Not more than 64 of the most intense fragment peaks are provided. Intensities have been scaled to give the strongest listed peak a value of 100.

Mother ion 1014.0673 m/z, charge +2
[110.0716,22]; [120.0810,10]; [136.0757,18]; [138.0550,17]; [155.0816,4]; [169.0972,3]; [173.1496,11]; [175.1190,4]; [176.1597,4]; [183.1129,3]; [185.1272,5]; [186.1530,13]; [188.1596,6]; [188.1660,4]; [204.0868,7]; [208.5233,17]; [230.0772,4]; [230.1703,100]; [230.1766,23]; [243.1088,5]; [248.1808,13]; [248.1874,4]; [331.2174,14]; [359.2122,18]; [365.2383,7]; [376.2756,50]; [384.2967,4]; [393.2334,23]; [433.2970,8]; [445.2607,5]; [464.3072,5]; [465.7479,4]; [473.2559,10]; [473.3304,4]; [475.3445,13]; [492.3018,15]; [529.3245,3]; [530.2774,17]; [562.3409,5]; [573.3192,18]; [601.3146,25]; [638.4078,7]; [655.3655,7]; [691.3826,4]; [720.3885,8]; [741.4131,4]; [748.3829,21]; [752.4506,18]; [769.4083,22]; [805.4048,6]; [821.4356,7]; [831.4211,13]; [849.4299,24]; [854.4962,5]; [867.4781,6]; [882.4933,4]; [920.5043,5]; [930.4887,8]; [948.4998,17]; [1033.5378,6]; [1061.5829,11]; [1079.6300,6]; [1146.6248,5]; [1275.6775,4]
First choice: [+229.1629]-ENGAFTVLVDNYVK[+229.1629] (99%)
Molecular formula: C87[13C]8H149N19[15N]2O27 | Matched intensity: 61% | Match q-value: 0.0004 | Taxon: Homo sapiens | Stretches of unproven order: none
Annotation:
[110.0716,22] (unknown); [120.0810,10] (imm. F); [136.0757,18] (imm. Y); [138.0550,17] (unknown); [155.0816,4] (unknown); [169.0972,3] (unknown); [173.1496,11] (unknown); [175.1190,4] (unknown); [176.1597,4] (unknown); [183.1129,3] (unknown); [185.1272,5] (unknown); [186.1530,13] (unknown); [188.1596,6] (unknown); [188.1660,4] (unknown); [204.0868,7] (unknown); [208.5233,17] (unknown); [230.0772,4] (int(DN)); [230.1703,100] (tag ion); [230.1766,23] (unknown); [243.1088,5] (int(NGA)); [248.1808,13] (unknown); [248.1874,4] (unknown); [331.2174,14] (a1); [359.2122,18] (b1); [365.2383,7] (unknown); [376.2756,50] (y1); [384.2967,4] (unknown); [393.2334,23] (unknown); [433.2970,8] (unknown); [445.2607,5] (a2); [464.3072,5] (unknown); [465.7479,4] (unknown); [473.2559,10] (b2); [473.3304,4] (unknown); [475.3445,13] (y2); [492.3018,15] (unknown); [529.3245,3] (unknown); [530.2774,17] (b3); [562.3409,5] (unknown); [573.3192,18] (a4); [601.3146,25] (b4); [638.4078,7] (y3); [655.3655,7] (unknown); [691.3826,4] (unknown); [720.3885,8] (a5); [741.4131,4] (unknown); [748.3829,21] (b5); [752.4506,18] (y4); [769.4083,22] (unknown); [805.4048,6] (unknown); [821.4356,7] (a6); [831.4211,13] (b6-H2O); [849.4299,24] (b6); [854.4962,5] (unknown); [867.4781,6] (y5); [882.4933,4] (unknown); [920.5043,5] (a7); [930.4887,8] (b7-H2O); [948.4998,17] (b7); [1033.5378,6] (unknown); [1061.5829,11] (b8); [1079.6300,6] (y7); [1146.6248,5] (unknown); [1275.6775,4] (b10)

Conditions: Sample: Homo sapiens. Conditions of this sample: run type: fraction series; material: cells; fraction: 4. The peptides result from digestion with trypsin. Instrument: Q Exactive HF; fragmentation: HCD.